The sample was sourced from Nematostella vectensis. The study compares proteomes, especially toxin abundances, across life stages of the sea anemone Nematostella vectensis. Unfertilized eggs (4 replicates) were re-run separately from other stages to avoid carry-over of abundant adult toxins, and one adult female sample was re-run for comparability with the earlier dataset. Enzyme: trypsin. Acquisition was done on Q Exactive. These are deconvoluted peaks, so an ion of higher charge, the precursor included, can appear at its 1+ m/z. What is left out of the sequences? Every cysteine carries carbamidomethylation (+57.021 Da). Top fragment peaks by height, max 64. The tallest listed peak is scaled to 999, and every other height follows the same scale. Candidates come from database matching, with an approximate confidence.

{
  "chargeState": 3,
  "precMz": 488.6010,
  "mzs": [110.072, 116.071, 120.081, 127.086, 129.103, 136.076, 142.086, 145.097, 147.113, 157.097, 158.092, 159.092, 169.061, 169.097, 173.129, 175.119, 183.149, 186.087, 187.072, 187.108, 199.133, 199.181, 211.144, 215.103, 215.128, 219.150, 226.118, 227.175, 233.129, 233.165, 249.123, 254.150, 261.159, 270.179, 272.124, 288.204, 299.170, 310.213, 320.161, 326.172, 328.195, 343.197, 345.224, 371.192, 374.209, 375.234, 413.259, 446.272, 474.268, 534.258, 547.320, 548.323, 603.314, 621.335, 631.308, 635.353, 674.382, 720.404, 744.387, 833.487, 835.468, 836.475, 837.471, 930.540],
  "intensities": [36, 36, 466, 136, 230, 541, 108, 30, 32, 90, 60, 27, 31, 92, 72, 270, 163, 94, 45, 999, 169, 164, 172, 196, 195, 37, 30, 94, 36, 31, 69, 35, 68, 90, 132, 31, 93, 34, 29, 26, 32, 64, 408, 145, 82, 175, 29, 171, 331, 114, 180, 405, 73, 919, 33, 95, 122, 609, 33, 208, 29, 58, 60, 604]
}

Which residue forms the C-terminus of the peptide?
Residue: arginine (R).

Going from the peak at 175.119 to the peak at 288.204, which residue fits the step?
The gap amounts to 113.085; the matching residue is leucine or isoleucine (L/I) at residue mass 113.084.

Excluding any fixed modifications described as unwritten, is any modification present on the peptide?
No, none to report.

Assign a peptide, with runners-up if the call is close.
DVGVYPLVFEGIR (99%)

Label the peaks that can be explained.
120.081: imm(F); 129.103: internal-VG-CO; 136.076: imm(Y); 157.097: internal-VG; 158.092: y1-NH3+; 169.061: internal-EG-H2O; 175.119: y1+; 183.149: internal-PL-CO; 187.072: internal-EG; 187.108: a2+; 211.144: internal-PL; 215.103: b2+; 272.124: b3+; 288.204: y2+; 310.213: internal-PLV; 320.161: internal-GVY; 328.195: y3-NH3+; 343.197: a4+; 345.224: y3+; 371.192: b4+; 374.209: internal-YPL; 474.268: y4+; 534.258: b5+; 603.314: a6+; 621.335: y5+; 631.308: b6+; 720.404: y6+; 744.387: b7+; 833.487: y7+; 930.540: y8+

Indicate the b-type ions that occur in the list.
b2, b3, b4, b5, b6 and b7.

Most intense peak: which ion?
Ion: a2+. m/z: 187.108. Corresponds to the first 2 residues (DV), charge 1+, minus CO.